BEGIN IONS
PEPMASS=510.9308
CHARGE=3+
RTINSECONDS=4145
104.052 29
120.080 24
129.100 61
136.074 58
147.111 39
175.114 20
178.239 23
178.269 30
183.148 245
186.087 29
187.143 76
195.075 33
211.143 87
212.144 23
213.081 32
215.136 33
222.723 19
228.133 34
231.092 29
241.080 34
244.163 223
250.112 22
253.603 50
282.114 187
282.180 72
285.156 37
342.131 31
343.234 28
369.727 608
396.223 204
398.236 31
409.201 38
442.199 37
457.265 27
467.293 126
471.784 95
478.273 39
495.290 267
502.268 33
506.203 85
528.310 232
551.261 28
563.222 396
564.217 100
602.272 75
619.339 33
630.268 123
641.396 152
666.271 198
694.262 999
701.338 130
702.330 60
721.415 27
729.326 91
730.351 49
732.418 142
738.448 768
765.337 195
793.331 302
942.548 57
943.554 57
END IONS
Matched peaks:
mz,ion
147.11,y1
244.16,y2
343.23,y3
528.31,y5
641.40,y6
738.45,y7
369.73,y7 2+
506.20,b4
253.60,b4 2+
563.22,b5
282.11,b5 2+
694.26,b6
793.33,b7
129.10,y1-H2O
721.42,y7-NH3
630.27,b6-CH4SO
666.27,a6
765.34,a7
183.15,internal PI-CO
186.09,internal AN
211.14,internal PI
282.18,internal PIA
285.16,internal ANV
396.22,internal PIAN
398.24,internal IANV
495.29,internal PIANV
104.05,immonium M
212.14,internal PI 13C
Potential peptides: {"RSM[Oxidation]DGMVPIANVPK": 0.99}
Mods: oxidation on M3; Chemical formula: C64H111N19O20S2; Calculated mass: 1529.7694 Da; Error: +0.8 ppm; Explained intensity: 77%; Bonds covered: 9 of 13; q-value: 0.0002; Neutral mass: 1529.771 Da; Order not shown by the fragments: R1-D4, A10-N11

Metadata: Yeast (Saccharomyces cerevisiae) strains expressing HA-tagged Tom40 or a Tom40-18 variant were compared with a pdr5-deletion strain carrying the empty p426-ADH vector, four replicates each. The design likely probes proteins associated with the mitochondrial outer membrane translocase Tom40. Experimental condition: organism: Saccharomyces cerevisiae. The peptides result from digestion with trypsin. Spectra were acquired by HCD fragmentation.